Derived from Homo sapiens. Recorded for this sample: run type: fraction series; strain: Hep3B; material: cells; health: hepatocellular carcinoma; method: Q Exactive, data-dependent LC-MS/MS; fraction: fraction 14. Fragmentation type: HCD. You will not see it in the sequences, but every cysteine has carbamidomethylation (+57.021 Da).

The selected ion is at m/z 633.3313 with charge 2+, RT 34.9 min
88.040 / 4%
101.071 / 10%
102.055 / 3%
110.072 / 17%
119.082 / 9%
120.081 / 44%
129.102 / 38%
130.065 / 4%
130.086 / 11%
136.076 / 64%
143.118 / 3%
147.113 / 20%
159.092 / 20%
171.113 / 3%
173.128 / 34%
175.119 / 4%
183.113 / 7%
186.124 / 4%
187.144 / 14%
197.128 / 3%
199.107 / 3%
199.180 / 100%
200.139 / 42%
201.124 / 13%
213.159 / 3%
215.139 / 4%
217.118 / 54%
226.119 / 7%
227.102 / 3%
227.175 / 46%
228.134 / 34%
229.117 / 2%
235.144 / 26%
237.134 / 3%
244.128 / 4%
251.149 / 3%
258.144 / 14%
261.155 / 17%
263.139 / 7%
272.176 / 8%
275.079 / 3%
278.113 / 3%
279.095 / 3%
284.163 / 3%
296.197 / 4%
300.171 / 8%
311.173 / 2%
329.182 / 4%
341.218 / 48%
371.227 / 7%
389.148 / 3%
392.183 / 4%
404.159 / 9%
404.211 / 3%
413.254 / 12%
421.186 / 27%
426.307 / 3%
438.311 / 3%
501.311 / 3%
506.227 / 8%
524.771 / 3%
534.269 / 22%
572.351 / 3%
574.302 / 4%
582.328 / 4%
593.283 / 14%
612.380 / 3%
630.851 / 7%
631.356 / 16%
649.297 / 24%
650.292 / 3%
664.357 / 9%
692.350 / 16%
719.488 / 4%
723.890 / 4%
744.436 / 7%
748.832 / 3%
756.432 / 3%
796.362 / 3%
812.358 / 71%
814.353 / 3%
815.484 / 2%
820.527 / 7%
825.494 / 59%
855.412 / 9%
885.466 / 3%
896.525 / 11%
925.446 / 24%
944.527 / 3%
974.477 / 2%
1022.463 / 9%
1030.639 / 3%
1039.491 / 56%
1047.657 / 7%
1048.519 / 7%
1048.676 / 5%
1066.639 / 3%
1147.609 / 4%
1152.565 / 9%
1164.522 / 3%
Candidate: ILNIYDLCNK (firm, 99%)
Elemental formula: C56H92N14O17S
Calculated monoisotopic mass: 1264.6486 Da
Precursor error: -0.4 ppm
Bonds covered: 9 of 9
Source protein: Vacuolar protein sorting-associated protein 11 homolog (VPS11, Q9H270)
Taxon: Homo sapiens
Residues the ladder does not order: none
Fragment matches: a2 at 199.180 | y6 at 812.358 | imm Y at 136.076 | y8 at 1039.491 | b3 at 341.218 | b2 at 227.175 | LN-CO internal at 200.139 | y1-H2O at 129.102 | LN internal at 228.134 | y3 at 421.186 | y7 at 925.446 | y5 at 649.297 | y4 at 534.269 | y1 at 147.113 | y2 at 261.155 | y1-NH3 at 130.086 | y9 at 1152.565 | y3-NH3 at 404.159 | y8-NH3 at 1022.463 | NIYD internal at 506.227 | imm D at 88.040 | y2-NH3 at 244.128 | IYD internal at 392.183 | CN internal at 275.079 | DLC internal at 389.148 | YD internal at 279.095 | DL internal at 229.117
Probable second peptide in the scan: SLGLAPGGLAVVGR, charge 2, m/z 633.88; its peaks: y1 at 175.119 | b2 at 201.124 | b3 at 258.144 | b4 at 371.227 | y5 at 501.311 | y9 at 825.494 | y10 at 896.525 | y12 at 1066.639